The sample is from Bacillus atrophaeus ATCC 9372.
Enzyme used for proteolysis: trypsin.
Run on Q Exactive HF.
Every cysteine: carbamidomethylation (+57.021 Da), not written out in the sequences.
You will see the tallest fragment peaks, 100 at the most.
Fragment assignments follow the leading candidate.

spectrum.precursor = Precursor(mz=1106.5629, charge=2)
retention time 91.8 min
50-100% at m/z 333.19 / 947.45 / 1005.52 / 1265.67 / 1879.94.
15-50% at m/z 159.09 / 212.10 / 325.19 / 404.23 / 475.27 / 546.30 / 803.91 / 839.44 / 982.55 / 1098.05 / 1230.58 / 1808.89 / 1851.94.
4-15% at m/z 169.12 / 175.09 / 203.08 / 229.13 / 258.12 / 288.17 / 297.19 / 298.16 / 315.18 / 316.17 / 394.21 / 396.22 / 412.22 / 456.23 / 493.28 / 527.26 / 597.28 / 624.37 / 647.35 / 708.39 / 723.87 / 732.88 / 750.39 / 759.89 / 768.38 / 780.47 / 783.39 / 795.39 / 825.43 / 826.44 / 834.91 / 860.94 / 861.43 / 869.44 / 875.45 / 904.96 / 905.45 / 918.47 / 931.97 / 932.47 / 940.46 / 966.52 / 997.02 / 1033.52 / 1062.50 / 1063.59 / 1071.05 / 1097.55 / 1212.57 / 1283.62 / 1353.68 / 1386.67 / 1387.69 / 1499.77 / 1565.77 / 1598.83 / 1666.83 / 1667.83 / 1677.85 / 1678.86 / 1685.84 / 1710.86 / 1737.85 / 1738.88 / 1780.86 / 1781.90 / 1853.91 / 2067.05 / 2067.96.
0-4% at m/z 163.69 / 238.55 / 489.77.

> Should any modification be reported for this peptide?
Nope.

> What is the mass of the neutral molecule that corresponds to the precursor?
2211.111 Da, from (m/z − 1.00728) × 2.

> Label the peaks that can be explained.
imm W 159.09, a2 175.09, b2 203.08, internal-PN 212.10, internal-AW 258.12, y2-H2O 315.18, y2-NH3 316.17, internal-PNL 325.19, y2 333.19, y3 404.23, internal-PNLS 412.22, internal-MPNL 456.23, y4 475.27, b5 527.26, y5 546.30, b6-NH3 597.28, internal-PNLSVI 624.37, y6 647.35, y14(2+) 750.39, b15(2+) 783.39, b8 826.44, y16-NH3(2+) 834.91, b17(2+) 869.44, b18(2+) 904.96, b18(2+) iso1 905.45, b19-NH3(2+) 931.97, b19-NH3(2+) iso1 932.47, b19(2+) 940.46, y9 947.45, b9 982.55, y19-NH3(2+) 997.02, y19(2+) 1005.52, b20(2+) 1033.52, y10 1062.50, y20(2+) 1071.05, precursor-H2O(2+) 1097.55, precursor-NH3(2+) 1098.05, y12-H2O 1212.57, y12 1230.58, b12 1265.67, y13 1386.67, y14 1499.77, b15 1565.77, y15 1598.83, b16 1666.83, y16-H2O 1667.83, y16 1685.84, b17 1737.85, y17-NH3 1781.90, b18 1808.89, a19 1851.94, b19 1879.94

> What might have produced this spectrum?
AMPNLSVIRPADGNETAAAWK
Estimated probability: 99%
Could also be: n/a

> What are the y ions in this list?
y2, y3, y4, y5, y6, y9, y10, y12, y13, y14, y15, y16, y19 and y20.